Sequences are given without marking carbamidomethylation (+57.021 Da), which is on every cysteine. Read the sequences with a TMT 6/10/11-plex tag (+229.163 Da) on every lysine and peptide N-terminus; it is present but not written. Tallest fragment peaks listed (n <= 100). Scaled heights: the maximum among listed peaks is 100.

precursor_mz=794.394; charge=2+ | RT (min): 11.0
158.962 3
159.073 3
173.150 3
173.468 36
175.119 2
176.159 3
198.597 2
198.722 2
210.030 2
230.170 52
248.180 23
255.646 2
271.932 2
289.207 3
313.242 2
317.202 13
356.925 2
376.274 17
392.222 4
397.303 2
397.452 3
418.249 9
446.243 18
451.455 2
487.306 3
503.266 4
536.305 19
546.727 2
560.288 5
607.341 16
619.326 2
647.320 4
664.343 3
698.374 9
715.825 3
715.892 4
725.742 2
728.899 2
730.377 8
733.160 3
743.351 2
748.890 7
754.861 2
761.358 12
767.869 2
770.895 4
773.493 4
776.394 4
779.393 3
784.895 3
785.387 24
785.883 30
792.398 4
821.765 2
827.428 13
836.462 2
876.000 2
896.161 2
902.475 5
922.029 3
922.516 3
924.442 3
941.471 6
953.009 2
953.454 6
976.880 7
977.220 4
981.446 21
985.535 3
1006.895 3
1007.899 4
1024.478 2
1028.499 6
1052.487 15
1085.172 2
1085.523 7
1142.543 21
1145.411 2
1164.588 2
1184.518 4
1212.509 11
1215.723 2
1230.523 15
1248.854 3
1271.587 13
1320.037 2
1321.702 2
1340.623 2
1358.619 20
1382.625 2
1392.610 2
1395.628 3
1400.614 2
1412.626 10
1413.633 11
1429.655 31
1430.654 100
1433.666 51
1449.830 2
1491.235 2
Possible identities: unidentified
Observed mass: 1586.773 Da

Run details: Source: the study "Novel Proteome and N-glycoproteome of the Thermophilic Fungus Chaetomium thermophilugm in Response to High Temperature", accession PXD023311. The sample was taken from Thermochaetoides thermophila. Experimental condition: strain: CGMCC 3.17990; material: mycelium; medium: CCM medium; time: 3 days growth; temperature: 30, 50 and 55 °C mixed in one TMT set; fraction: 13. The proteins had been digested by trypsin. Which instrument and fragmentation? Q Exactive Plus and HCD.